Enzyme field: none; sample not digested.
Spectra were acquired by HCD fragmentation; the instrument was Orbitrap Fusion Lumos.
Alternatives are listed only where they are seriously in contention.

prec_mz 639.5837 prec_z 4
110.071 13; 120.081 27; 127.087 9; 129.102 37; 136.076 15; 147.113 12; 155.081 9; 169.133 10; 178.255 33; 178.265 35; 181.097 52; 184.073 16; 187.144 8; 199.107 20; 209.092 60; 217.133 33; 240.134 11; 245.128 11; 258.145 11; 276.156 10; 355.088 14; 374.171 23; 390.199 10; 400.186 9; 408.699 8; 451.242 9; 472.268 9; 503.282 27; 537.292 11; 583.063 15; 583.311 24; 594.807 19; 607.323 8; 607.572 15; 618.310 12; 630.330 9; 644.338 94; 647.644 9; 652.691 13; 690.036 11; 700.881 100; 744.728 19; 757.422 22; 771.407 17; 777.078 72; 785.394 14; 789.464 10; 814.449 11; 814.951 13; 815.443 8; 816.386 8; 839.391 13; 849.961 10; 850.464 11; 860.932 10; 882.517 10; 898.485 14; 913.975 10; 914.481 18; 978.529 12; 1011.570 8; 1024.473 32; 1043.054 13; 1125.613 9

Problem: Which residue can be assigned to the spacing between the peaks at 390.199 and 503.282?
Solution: A residue mass of 113.084, that of leucine or isoleucine (L/I), matches the observed gap of 113.083.

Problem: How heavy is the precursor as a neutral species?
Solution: M = (m/z − 1.00728) × 4 = 2554.306 Da.

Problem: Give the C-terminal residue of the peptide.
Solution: That is lysine (K).

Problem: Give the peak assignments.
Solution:
147.11  y1 +K
276.16  y2 +E
390.20  y3 +N
503.28  y4 +I
618.31  y5 +D
537.29  y8^2 +RWL
594.81  y9^2 +D
644.34  y10^2 +V
700.88  y11^2 +I
757.42  y12^2 +I
814.45  y13^2 +N
849.96  y14^2 +A
914.48  y15^2 +E
978.53  y16^2 +K
652.69  y16^3
1043.05  y17^2 +E
744.73  y18^3 +F
777.08  y19^3 +P
583.06  y19^4
607.32  y20^4 +P
129.10  y1-H2O
258.15  y2-H2O
209.09  b2-H2O
839.39  b7-H2O
1024.47  b9-H2O
199.11  a2
217.13  int PF-CO
245.13  int PF
374.17  int PFE
120.08  immonium F
583.31  y19^4 isotope
607.57  y20^4 isotope
814.95  y13^2 isotope
850.46  y14^2 isotope

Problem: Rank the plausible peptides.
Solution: EPPFEKEANIIVDRWLDINEK
Probability correct: 99%